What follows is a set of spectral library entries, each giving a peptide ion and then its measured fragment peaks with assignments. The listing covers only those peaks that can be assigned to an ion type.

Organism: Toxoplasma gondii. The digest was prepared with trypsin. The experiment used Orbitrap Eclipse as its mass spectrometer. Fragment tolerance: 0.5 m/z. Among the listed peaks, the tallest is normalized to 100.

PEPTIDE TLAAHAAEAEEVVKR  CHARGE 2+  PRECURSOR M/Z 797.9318
110.1	41	imm. H
175.2	40	y1
187.2	27	a2
215.2	19	b2
286.2	34	b3
303.2	17	y2
466.3	29	a5
494.3	28	b5
501.6	17	y4
565.4	32	b6
566.4	14	b6 isotope
620.1	88	y11++
630.4	29	y5
631.4	16	y5 isotope
655.4	52	y12++
691.1	50	y13++
759.5	18	y6
765.5	18	b8
788.7	42	prec-H2O++
830.5	38	y7
831.6	16	y7 isotope
959.6	20	y8
1030.6	79	y9
1031.6	27	y9 isotope
1101.7	100	y10
1102.7	41	y10 isotope
1238.8	30	y11
1309.8	19	y12
1310.8	19	y12 isotope
Reliability: very strong

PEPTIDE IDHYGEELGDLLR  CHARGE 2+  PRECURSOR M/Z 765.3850
110.1	36	imm. H
136.1	5	imm. Y
175.1	16	y1
348.1	16	b3-H2O
366.2	52	b3
367.2	9	b3 isotope
401.3	24	y3
402.4	4	y3 isotope
501.3	13	a4 or y9++
516.4	6	y4
529.2	14	b4
573.4	13	y5
651.6	84	y11++
686.5	12	y6
697.3	4	b6-H2O
709.1	30	y12++
715.5	10	b6
716.4	4	b6 isotope
756.6	35	prec-H2O++
815.5	15	y7
816.7	5	y7 isotope
926.5	5	y8-H2O
944.7	9	y8
945.7	5	y8 isotope
957.6	5	b8
984.6	5	y9-NH3
985.7	4	y9-NH3 isotope
1001.7	100	y9
1002.7	41	y9 isotope
1129.6	6	b10
1164.7	61	y10
1165.7	35	y10 isotope
Reliability: very strong

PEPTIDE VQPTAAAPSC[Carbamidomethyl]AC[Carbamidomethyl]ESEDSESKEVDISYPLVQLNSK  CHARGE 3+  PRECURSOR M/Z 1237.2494
211.1	40	b2-NH3
228.1	68	b2
348.2	20	y3
412.3	55	b9++
461.3	27	y4
462.2	10	y4 isotope
571.3	12	y5-H2O
572.3	35	y5-NH3
573.2	8	y5-NH3 isotope
589.4	46	y5
590.4	12	y5 isotope
621.4	12	b7-H2O
639.4	29	b7
640.3	11	b7 isotope
688.4	22	y6
801.6	9	y7
880.5	8	y8-H2O
881.5	18	b17++ or y8-NH3
898.6	100	y8
899.6	45	y8 isotope
1024.8	10	y27+++
1036.5	22	b11-H2O
1061.7	16	y9
1062.8	13	y9 isotope
1148.8	33	y10
1149.7	24	y10 isotope
1175.3	10	y21-H2O++
1261.8	26	y11
1262.8	26	y11 isotope
1376.8	32	y12
1377.9	15	y12 isotope
1536.7	76	y27++
1572.1	10	y28++
Reliability: very strong

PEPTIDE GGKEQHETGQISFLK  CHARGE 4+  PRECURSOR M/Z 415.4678
110.1	26	imm. H
120.1	41	imm. F
129.1	100	y1-H2O
147.1	51	y1
243.1	25	b3
260.2	37	y2
372.2	16	b4
384.0	31	b7++
389.2	10	y3-H2O or b11+++
407.3	25	y3
434.4	25	b8++
462.5	31	b9++
494.4	68	y4
495.3	20	y4 isotope
527.0	29	b10++
607.4	13	y5
637.4	20	b6
766.4	15	b7
Reliability: very strong

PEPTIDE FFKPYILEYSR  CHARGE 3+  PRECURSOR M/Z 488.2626
120.0	76	imm. F
136.1	25	imm. Y
175.2	26	y1
267.2	19	a2
295.1	12	b2
425.3	64	y3
426.3	19	y3 isotope
472.2	11	y7++
502.3	16	b4-H2O
536.3	22	y4-H2O
554.3	100	y4
555.3	30	y4 isotope
665.4	6	b5-H2O
667.3	90	y5
668.4	28	y5 isotope
683.5	28	b5
684.5	12	b5 isotope
779.5	7	b6-NH3
780.5	11	y6
781.5	6	y6 isotope
796.5	27	b6
797.5	14	b6 isotope
943.6	5	y7
1040.6	17	y8
1041.6	12	y8 isotope
Reliability: very strong